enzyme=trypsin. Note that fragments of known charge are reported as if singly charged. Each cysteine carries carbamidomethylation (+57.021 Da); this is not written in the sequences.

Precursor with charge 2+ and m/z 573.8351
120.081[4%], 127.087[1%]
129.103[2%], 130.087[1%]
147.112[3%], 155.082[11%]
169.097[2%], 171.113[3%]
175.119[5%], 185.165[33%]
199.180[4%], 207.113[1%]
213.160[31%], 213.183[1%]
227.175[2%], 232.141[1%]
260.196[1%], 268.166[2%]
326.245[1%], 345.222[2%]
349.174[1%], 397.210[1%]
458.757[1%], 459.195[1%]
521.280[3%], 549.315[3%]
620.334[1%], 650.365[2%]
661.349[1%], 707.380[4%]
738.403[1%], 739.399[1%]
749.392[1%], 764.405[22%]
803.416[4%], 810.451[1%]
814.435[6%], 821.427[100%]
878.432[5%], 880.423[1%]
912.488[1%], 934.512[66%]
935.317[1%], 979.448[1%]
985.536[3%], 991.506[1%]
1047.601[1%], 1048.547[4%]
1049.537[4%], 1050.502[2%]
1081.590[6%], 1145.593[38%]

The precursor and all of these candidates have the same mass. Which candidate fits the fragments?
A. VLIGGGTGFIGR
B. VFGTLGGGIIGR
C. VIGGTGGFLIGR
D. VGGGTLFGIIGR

Answer A: VLIGGGTGFIGR. How many b and y ions does each candidate match? 12 for A, 4 for B, 6 for C and 4 for D.

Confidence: high, 99%
Fragment assignments:
175.119  y1
232.141  y2
345.222  y3
549.315  y5
650.365  y6
707.380  y7
764.405  y8
821.427  y9
934.512  y10
1047.601  y11
213.160  b2
326.245  b3
803.416  y9-H2O
458.757  y10-H2O++
185.165  a2
171.113  internal-IG
199.180  internal-LI-CO
227.175  internal-LI
120.081  immonium F